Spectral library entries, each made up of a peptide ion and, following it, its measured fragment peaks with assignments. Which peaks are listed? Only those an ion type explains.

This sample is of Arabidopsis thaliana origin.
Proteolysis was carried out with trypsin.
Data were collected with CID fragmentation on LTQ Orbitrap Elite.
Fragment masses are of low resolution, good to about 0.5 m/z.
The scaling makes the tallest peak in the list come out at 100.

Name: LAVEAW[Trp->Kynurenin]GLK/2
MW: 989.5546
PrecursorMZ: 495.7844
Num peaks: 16
157.2 4 a2
284.3 7 b3
317.3 3 y3
394.9 3 y7-H2O^2+
403.7 27 y7^2+
413.3 5 b4
484.5 3 b5
486.9 100 prec-H2O^2+
507.4 3 y4
578.5 8 y5
674.7 2 b6
707.4 22 y6
788.5 10 y7-H2O
806.6 51 y7
826.6 2 b8-H2O
844.6 2 b8
ID confidence: 0.90

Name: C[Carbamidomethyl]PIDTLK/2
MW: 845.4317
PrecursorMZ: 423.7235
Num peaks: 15
133.1 2 a1
147.2 2 y1
258.2 4 b2
260.2 5 y2
343.8 16 y6^2+
361.3 26 y3
371.2 5 b3
414.8 100 prec-H2O^2+
476.5 21 y4
486.2 10 b4
589.6 19 y5
590.6 3 y5 M+1
682.5 5 b6-H2O
686.7 10 y6
700.6 5 b6
ID confidence: 0.99